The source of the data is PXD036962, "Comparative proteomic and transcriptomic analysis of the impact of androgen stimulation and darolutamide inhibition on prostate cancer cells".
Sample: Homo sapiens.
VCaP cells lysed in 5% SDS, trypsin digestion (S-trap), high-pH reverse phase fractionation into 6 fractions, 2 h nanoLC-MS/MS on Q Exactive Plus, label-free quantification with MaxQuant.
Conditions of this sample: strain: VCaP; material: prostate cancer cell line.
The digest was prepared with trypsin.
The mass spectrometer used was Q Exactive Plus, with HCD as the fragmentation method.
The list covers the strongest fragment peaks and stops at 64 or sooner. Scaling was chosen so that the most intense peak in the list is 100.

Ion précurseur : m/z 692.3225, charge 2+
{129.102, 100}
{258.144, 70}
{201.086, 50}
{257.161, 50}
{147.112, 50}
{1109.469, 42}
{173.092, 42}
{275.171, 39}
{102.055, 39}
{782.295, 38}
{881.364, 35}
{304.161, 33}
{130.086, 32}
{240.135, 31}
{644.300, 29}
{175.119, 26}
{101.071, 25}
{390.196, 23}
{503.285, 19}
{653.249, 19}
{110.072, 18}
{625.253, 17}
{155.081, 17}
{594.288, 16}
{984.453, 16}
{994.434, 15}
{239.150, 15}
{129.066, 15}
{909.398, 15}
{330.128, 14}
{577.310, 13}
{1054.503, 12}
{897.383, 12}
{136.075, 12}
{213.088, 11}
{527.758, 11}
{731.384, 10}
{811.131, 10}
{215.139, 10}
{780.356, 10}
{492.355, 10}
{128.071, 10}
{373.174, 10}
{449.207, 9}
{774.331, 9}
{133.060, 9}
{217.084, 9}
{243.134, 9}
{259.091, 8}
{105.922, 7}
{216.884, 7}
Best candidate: AEEADHEVLDQK (confidence 0.99)
Mods: none | Chemical formula: C57H90N16O24 | Error: -0.7 ppm | Intensity explained: 68% | Protein match: Golgin subfamily B member 1 (GOLGB1, Q14789) | Organism: Homo sapiens | Residues the ladder does not order: A1-E2, A4-H6
Assigned peaks: 101.071 is imm. Q; 102.055 is imm. E; 110.072 is imm. H; 129.102 is y(1)-H2O; 130.086 is y(1)-NH3; 147.112 is y(1); 173.092 is a(2); 201.086 is b(2); 257.161 is y(2)-H2O; 258.144 is y(2)-NH3; 259.091 is internal-EE; 275.171 is y(2); 330.128 is b(3); 373.174 is y(3)-NH3; 390.196 is y(3); 503.285 is y(4); 527.758 is y(9)++; 625.253 is a(6); 653.249 is b(6); 731.384 is y(6); 782.295 is b(7); 881.364 is b(8); 994.434 is b(9); 1054.503 is y(9); 1109.469 is b(10)